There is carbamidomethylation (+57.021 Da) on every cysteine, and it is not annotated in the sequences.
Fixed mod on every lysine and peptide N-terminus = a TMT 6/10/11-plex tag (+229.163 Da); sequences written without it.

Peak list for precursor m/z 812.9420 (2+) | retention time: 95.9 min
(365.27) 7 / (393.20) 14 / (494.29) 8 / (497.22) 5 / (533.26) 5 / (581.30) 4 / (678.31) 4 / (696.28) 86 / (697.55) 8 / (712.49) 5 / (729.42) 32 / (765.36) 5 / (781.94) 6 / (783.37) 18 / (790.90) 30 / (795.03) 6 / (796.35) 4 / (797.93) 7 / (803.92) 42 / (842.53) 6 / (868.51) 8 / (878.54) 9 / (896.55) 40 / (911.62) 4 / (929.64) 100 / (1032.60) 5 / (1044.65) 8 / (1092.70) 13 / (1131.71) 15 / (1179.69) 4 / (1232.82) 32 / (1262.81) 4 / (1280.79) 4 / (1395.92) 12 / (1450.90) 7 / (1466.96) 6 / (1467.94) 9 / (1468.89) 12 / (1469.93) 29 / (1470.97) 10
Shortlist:
1. YTSDSLPVSTLGR [99%]
Molecular formula: C68[13C]4H118N17[15N]O24; Theoretical neutral mass: 1623.8671 Da; Precursor mass error: +1.4 ppm; Cleavages seen: 10 of 12; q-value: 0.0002; Observed mass: 1623.869 Da; Order not fixed by the main ion series: P7-V8, L11-G12
Peak annotations: 533.26 is y5+, 729.42 is y7+, 842.53 is y8+, 929.64 is y9+, 1044.65 is y10+, 1131.71 is y11+, 1232.82 is y12+, 393.20 is b1+, 494.29 is b2+, 581.30 is b3+, 696.28 is b4+, 783.37 is b5+, 896.55 is b6+, 1092.70 is b8+, 1179.69 is b9+, 1280.79 is b10+, 1450.90 is b12+, 712.49 is y7-NH3+, 911.62 is y9-H2O+, 678.31 is b4-H2O+, 765.36 is b5-H2O+, 878.54 is b6-H2O+, 1262.81 is b10-H2O+, 868.51 is a6+, 803.92 is precursor-H2O++

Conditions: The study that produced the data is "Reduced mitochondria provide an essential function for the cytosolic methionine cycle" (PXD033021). Sample source (organism): Paratrimastix pyriformis. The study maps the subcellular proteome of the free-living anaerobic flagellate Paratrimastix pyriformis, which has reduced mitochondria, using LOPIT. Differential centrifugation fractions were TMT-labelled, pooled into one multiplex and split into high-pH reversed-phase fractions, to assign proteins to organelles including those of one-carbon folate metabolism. Sample details: material: cells; tmt channels: differential centrifugation subcellular fractions (LOPIT). Digested with trypsin. Fragmentation was carried out by CID, with Orbitrap Fusion as the instrument. Fragment tolerance: 0.5 m/z.